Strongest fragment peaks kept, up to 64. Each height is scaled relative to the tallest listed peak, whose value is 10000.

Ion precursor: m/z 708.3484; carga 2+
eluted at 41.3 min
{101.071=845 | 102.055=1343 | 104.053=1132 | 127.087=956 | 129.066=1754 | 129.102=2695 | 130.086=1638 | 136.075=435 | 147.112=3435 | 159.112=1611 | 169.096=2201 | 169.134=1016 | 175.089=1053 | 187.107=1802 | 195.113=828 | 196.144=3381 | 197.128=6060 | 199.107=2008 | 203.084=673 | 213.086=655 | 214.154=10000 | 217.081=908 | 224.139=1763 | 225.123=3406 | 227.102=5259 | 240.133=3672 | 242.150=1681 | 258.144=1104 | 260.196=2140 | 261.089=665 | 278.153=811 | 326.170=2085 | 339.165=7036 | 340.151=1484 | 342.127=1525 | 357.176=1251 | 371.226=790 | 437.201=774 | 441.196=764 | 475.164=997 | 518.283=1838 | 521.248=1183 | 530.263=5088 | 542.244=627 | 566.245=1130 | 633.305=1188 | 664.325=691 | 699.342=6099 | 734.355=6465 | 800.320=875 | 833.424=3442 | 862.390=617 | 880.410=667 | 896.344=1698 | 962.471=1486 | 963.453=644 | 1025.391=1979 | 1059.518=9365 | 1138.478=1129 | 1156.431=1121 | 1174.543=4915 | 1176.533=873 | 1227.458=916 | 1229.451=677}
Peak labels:
101.071 → a1+
102.055 → Imm-E
129.102 → y1-H2O+
130.086 → y1-NH3+
147.112 → y1+
199.107 → int(PE-CO)
213.086 → int(DP)
214.154 → a2+
217.081 → int(TD)
224.139 → b2-H2O+
225.123 → b2-NH3+
227.102 → int(PE)
242.150 → b2+
260.196 → y2+
326.170 → int(IDP)
339.165 → b3-H2O+
340.151 → b3-NH3+
342.127 → int(DPE)
357.176 → b3+
371.226 → y3-H2O+
437.201 → b4-NH3+
441.196 → int(DPEV)
475.164 → int(TDEE)
518.283 → y4+
530.263 → y9++
542.244 → int(PEVTD)
566.245 → b5-NH3+
633.305 → y5+
664.325 → b6-H2O+
699.342 → precursor-H2O++
734.355 → y6+
833.424 → y7+
880.410 → b8-H2O+
962.471 → y8+
1059.518 → y9+
1138.478 → b10-H2O+
1174.543 → y10+
Candidate: QIDPEVTDEEIK
Estimated confidence: firm
Modified residues: none
Chemical formula: C60H98N14O25
Backbone bonds with an ion: 9 of 11
Taxon: Homo sapiens
Residues the ladder does not order: Q1-I2
Further peaks fit a co-eluting peptide: VSAMEDEMNEMK (2+, m/z 707.29): b2+ 187.107, b3+ 258.144, y2+ 278.153, y7+ 896.344, y8+ 1025.391, y9+ 1156.431

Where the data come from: The sample originates from Homo sapiens. Recorded for this sample: strain: K562; treatment: none (nuclear proteome); extract: nuclear extract, FASP digest; method: label-free, SAX fractionation; fraction: SAX pH 3. Ion dissociation was performed by HCD.